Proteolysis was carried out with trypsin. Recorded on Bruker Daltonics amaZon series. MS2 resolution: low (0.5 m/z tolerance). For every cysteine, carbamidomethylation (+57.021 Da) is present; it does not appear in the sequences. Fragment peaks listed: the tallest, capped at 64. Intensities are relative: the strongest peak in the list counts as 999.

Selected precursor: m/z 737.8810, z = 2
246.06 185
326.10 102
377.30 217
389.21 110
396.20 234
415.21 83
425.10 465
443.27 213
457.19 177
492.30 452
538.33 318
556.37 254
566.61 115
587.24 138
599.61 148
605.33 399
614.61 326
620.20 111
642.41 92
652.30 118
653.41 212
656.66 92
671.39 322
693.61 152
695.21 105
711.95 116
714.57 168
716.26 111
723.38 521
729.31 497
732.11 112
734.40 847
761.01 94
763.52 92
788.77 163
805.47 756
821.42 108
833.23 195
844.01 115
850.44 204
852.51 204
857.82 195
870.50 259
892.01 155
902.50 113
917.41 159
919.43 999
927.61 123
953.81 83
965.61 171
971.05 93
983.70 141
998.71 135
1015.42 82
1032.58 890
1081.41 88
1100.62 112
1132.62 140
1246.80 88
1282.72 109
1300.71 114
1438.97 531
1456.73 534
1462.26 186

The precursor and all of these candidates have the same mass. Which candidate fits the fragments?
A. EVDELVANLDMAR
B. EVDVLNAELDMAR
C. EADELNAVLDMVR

B

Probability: 0.99
Annotated peaks: 919.43 is y(8), 1032.58 is y(9), 734.40 is y(6), 805.47 is y(7), 723.38 is b(7)-H2O, 729.31 is precursor-H2O(2+), 492.30 is y(4), 605.33 is y(5), 538.33 is b(5)-H2O, 870.50 is b(8), 556.37 is b(5), 377.30 is y(3), 443.27 is b(4), 653.41 is b(6)-NH3, 852.51 is b(8)-H2O, 965.61 is b(9)-H2O, 983.70 is b(9), 652.30 is b(6)-H2O, 566.61 is y(10)(2+), 1300.71 is b(12), 902.50 is y(8)-NH3, 1282.72 is b(12)-H2O, 326.10 is b(3)-H2O, 642.41 is a(6), 1246.80 is y(11), 415.21 is a(4)